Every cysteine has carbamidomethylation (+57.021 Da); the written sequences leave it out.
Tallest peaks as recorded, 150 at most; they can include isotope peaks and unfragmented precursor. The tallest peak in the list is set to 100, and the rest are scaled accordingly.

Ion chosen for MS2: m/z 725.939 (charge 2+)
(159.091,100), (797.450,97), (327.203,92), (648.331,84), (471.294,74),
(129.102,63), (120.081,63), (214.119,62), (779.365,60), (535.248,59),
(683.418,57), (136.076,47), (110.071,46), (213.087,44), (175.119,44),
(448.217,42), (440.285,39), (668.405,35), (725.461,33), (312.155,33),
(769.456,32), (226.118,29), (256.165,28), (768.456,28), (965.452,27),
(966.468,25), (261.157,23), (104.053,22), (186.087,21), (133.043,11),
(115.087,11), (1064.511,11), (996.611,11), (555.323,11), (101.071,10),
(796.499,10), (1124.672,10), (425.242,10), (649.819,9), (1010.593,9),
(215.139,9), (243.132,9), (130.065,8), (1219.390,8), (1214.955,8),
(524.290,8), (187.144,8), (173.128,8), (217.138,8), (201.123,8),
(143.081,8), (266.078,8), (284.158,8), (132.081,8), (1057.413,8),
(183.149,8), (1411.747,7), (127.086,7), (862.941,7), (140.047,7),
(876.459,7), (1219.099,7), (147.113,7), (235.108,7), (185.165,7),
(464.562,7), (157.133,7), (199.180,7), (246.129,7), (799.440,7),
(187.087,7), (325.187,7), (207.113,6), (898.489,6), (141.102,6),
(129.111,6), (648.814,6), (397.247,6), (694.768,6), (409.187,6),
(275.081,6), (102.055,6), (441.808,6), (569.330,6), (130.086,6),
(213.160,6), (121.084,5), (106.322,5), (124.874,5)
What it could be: {"[+43.0058]-VIAQSIIPGILQR": 0.85}
Formula: C65H115N19O18 | Matched intensity: 17% | Bond coverage: 7 of 12 | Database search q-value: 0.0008 | Observed mass: 1449.863 Da | Residues whose order the peaks leave open: S5-I6, P8-Q12
Fragment assignments: 101.07 imm(Q), 115.09 a1, 143.08 b1, 175.12 y1, 256.17 b2, 327.20 b3, 524.29 b5-H2O, 569.33 y5-NH3, 683.42 y6, 768.46 b7, 796.50 y7, 996.61 y9, 1124.67 y10

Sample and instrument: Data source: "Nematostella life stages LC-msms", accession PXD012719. Sample origin: Nematostella vectensis. Digestion was done with trypsin. Instrument of acquisition: Q Exactive. Fragments with a clear isotope pattern were recalculated as singly charged ions.